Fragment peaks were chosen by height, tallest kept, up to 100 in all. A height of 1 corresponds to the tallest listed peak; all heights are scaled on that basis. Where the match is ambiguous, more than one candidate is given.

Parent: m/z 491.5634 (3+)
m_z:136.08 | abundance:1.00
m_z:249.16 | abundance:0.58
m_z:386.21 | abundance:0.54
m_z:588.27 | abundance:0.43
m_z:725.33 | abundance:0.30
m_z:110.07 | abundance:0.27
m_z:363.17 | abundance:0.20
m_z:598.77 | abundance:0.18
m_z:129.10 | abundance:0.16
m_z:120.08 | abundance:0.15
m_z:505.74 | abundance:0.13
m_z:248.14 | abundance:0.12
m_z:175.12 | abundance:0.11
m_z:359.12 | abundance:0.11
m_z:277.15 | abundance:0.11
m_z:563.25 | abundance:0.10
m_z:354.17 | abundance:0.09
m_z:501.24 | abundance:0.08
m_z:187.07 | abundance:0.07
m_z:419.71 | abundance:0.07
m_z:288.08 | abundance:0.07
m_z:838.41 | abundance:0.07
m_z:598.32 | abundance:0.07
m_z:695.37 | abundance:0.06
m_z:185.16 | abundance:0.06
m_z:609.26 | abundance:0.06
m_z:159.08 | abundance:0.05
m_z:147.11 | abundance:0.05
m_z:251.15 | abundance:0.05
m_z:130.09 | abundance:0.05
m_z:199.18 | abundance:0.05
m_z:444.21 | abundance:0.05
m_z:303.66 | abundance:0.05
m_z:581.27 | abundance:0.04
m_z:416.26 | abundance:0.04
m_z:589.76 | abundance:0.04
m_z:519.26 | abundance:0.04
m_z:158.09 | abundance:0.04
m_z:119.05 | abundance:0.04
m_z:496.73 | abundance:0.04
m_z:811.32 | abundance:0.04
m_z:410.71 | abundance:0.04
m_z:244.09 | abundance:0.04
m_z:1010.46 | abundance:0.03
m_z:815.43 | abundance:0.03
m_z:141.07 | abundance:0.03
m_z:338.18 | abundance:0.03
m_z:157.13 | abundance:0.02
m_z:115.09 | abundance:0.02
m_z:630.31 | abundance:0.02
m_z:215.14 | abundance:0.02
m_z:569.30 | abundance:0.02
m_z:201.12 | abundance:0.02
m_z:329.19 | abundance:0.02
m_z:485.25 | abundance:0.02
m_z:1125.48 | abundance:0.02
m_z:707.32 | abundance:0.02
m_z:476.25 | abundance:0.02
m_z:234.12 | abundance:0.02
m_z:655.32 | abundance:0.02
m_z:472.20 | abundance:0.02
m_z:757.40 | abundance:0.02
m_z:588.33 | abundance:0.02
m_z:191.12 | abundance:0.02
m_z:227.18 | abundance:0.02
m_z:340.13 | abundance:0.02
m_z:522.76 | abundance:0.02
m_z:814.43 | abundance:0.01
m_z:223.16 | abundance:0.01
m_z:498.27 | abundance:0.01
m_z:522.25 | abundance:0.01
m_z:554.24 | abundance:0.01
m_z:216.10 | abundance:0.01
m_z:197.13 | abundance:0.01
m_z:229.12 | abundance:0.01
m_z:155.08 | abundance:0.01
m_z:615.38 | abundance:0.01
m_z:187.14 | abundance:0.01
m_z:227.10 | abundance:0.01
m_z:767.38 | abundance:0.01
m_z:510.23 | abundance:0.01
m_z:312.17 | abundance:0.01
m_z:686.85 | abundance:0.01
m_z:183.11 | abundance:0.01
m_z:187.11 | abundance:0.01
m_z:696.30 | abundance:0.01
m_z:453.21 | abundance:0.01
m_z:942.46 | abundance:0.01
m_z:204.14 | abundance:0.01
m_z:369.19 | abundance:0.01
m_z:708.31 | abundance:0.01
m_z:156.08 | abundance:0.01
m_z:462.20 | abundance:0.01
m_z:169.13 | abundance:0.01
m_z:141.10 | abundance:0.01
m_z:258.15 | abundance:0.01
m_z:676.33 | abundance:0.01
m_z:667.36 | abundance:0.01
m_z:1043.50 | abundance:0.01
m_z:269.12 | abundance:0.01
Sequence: YLADGDLHSDGPGR
Assignment confidence: very high
Alternative assignments: none in contention
Modified residues: none
Formula: C62H93N19O23
Calculated monoisotopic mass: 1471.6692 Da
Precursor mass error: -0.5 ppm
Cleavages seen: 11 of 13
Order not shown by the fragments: G5-D6, P12-G13
Marked peaks:
110.07	imm H
136.08	imm Y
155.08	internal GP
158.09	y1-NH3+
159.08	internal AD-CO
175.12	y1+
187.07	internal AD
201.12	internal DL-CO
223.16	internal LH-CO
229.12	internal DL
244.09	internal ADG
249.16	a2+
251.15	internal LH
277.15	b2+
288.08	internal DGD
312.17	y3-NH3+
329.19	y3+
338.18	internal LHS
340.13	internal HSD
354.17	y7-H2O++
359.12	internal ADGD
363.17	y7++
369.19	y4-NH3+
386.21	y4+
410.71	y8-H2O++
419.71	y8++
453.21	internal DLHS
496.73	y10-H2O++
501.24	y5+
505.74	y10++
554.24	y11-H2O++
563.25	y11++
588.27	y6+
589.76	y12-H2O++
598.77	y12++
655.32	y13++
707.32	y7-H2O+
708.31	y7-NH3+
725.33	y7+
838.41	y8+
1010.46	y10+
1125.48	y11+

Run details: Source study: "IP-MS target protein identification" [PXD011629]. Experimental condition: material: SDS-PAGE gel band of immunoprecipitate; treatment: immunoprecipitation with monoclonal antibody; extract: antibody pull-down, in-gel digest. The proteins underwent trypsin digestion. Fragmentation = HCD.